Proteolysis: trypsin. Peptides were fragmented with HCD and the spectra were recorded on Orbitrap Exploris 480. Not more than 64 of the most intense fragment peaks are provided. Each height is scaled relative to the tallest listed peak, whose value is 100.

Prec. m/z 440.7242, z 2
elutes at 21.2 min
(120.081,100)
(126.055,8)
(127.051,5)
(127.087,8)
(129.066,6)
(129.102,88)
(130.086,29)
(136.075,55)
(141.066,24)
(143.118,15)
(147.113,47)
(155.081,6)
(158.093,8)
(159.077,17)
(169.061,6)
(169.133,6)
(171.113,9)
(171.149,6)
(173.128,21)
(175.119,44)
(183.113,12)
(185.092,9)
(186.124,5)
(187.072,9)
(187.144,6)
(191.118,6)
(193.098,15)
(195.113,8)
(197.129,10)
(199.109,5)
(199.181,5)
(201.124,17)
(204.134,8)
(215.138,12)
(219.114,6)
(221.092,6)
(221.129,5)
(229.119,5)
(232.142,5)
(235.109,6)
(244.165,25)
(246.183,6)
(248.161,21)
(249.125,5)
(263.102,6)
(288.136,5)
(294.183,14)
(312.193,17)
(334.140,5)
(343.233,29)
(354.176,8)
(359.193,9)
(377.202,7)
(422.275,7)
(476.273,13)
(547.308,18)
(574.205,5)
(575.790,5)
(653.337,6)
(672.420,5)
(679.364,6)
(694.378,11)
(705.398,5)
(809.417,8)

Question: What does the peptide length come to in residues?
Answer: 8 residues in total.

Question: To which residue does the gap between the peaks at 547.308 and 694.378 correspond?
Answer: Between the peaks lies a gap of 147.070, matching phenylalanine (F), for which the residue mass is 147.068.

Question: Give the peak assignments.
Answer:
y1	147.113
y2	248.161
y3	377.202
y4	476.273
y5	547.308
y6	694.378
b2	187.072
b3	334.140
y1-H2O	129.102
y1-NH3	130.086
y3-H2O	359.193
b2-H2O	169.061
a2	159.077
immonium F	120.081

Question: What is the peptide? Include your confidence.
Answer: ADFAVETK
Conf.: confident, 99%
Other contenders: none close